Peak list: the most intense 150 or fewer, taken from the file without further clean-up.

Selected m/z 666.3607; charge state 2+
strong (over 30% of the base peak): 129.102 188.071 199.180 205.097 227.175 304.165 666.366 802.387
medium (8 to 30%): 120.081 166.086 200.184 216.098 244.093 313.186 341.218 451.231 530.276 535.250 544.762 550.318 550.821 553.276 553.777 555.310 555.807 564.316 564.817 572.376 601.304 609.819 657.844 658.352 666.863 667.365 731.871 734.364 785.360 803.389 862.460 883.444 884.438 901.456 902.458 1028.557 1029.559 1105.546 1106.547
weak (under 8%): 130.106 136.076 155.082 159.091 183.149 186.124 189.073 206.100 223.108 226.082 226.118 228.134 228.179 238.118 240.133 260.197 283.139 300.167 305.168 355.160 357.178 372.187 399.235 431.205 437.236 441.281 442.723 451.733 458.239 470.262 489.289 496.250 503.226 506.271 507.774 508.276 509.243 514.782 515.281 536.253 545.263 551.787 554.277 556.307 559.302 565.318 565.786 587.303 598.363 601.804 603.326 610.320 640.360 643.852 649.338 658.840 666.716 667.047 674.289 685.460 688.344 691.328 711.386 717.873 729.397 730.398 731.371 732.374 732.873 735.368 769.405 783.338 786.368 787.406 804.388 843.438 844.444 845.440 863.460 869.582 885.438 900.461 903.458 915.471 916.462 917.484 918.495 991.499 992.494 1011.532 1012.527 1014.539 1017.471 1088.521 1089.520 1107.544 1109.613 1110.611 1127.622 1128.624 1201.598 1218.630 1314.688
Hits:
1) IINEKMNGKVW, secure
Mods: none; Molecular formula: C60H98N16O16S; Monoisotopic mass: 1330.7067 Da; Precursor error: +0.1 ppm; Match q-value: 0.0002; Measured neutral mass: 1330.707 Da; Order not shown by the fragments: none
Fragment assignments: 159.091 is Imm-W, 186.124 is internal GK, 199.180 is a2+, 200.184 is a2+ iso1, 205.097 is y1+, 206.100 is y1+ iso1, 216.098 is internal NE-CO, 226.082 is internal NE-H2O, 227.175 is b2+, 228.134 is internal IN, 228.179 is b2+ iso1, 244.093 is internal NE, 300.167 is internal NGK, 304.165 is y2+, 305.168 is y2+ iso1, 341.218 is b3+, 357.178 is internal INE, 372.187 is internal NEK, 399.235 is internal NGKV, 431.205 is internal KMNG, 470.262 is b4+, 503.226 is internal NEKM, 506.271 is b9-NH3++, 514.782 is b9++, 515.281 is b9++ iso1, 544.762 is y9-NH3++, 545.263 is y9-NH3++ iso1, 553.276 is y9++, 553.777 is y9++ iso1, 554.277 is y9++ iso2, 555.310 is b10-H2O++, 555.807 is b10-H2O++ iso1, 556.307 is b10-H2O++ iso2, 564.316 is b10++, 564.817 is b10++ iso1, 565.318 is b10++ iso2, 601.304 is y10-NH3++, 601.804 is y10-NH3++ iso1, 603.326 is y5+, 609.819 is y10++, 610.320 is y10++ iso1, 657.844 is p-NH3++, 658.352 is p-NH3++ iso1, 711.386 is b6-H2O+, 729.397 is b6+, 730.398 is b6+ iso1, 734.364 is y6+, 735.368 is y6+ iso1, 843.438 is b7+, 844.444 is b7+ iso1, 845.440 is b7+ iso2, 862.460 is y7+, 863.460 is y7+ iso1, 900.461 is b8+, 991.499 is y8+, 992.494 is y8+ iso1, 1011.532 is b9-NH3+, 1012.527 is b9-NH3+ iso1, 1028.557 is b9+, 1029.559 is b9+ iso1, 1088.521 is y9-NH3+, 1089.520 is y9-NH3+ iso1, 1105.546 is y9+, 1106.547 is y9+ iso1, 1107.544 is y9+ iso2, 1109.613 is b10-H2O+, 1110.611 is b10-H2O+ iso1, 1127.622 is b10+, 1128.624 is b10+ iso1, 1201.598 is y10-NH3+, 1218.630 is y10+

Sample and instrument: The sample comes from Homo sapiens. The study asks whether arginines in the RG-rich regions of the human RNA-binding protein PRRC2B are methylated. HA-tagged PRRC2B was immunoprecipitated from transfected HEK 293T cells, digested with chymotrypsin and analysed by LC-MS/MS to map methylated arginines. Experimental condition: strain: HEK 293T; extract: chymotrypsin digest. Protein cleavage by chymotrypsin. Peptides were fragmented with HCD and the spectra were recorded on Q Exactive.